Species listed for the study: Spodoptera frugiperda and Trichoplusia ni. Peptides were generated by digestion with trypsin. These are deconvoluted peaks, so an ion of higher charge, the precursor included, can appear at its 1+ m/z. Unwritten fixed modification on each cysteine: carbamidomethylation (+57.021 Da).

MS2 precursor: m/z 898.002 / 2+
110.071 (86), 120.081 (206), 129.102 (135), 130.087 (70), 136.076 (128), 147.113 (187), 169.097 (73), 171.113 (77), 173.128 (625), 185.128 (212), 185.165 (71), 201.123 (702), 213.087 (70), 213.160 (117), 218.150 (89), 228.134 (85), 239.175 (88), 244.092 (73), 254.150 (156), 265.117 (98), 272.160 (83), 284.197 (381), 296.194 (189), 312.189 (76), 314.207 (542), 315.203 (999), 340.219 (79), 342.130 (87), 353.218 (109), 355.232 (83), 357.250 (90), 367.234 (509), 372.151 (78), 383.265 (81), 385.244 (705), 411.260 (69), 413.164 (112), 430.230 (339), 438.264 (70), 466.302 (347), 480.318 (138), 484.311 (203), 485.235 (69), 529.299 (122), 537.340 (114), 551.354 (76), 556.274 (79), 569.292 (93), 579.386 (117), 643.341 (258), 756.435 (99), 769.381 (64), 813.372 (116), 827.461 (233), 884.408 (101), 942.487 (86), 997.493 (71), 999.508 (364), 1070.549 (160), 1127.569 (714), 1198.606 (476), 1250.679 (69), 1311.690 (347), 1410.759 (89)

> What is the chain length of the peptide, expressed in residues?
Number of residues: 19.

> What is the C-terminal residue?
Lysine, written K.

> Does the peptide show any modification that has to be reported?
No modifications to list.

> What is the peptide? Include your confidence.
TVLAVLAGAGDALNVDPAK [confident]

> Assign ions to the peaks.
147.113 = y1, 218.150 = y2, 315.203 = y3, 430.230 = y4, 529.299 = y5, 643.341 = y6, 827.461 = y8, 942.487 = y9, 999.508 = y10, 1070.549 = y11, 1127.569 = y12, 1198.606 = y13, 1311.690 = y14, 1410.759 = y15, 201.123 = b2, 314.207 = b3, 385.244 = b4, 484.311 = b5, 129.102 = y1-H2O, 130.087 = y1-NH3, 296.194 = b3-H2O, 367.234 = b4-H2O, 466.302 = b5-H2O, 579.386 = b6-H2O, 173.128 = a2, 357.250 = a4, 169.097 = PA internal, 171.113 = AV internal, 185.128 = LA internal, 185.165 = VL-CO internal, 213.087 = DP internal, 213.160 = VL internal, 228.134 = LN internal, 244.092 = AGD internal, 284.197 = VLA internal, 355.232 = AVLA internal, 383.265 = VLAV internal

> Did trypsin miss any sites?
Missed cleavages: none.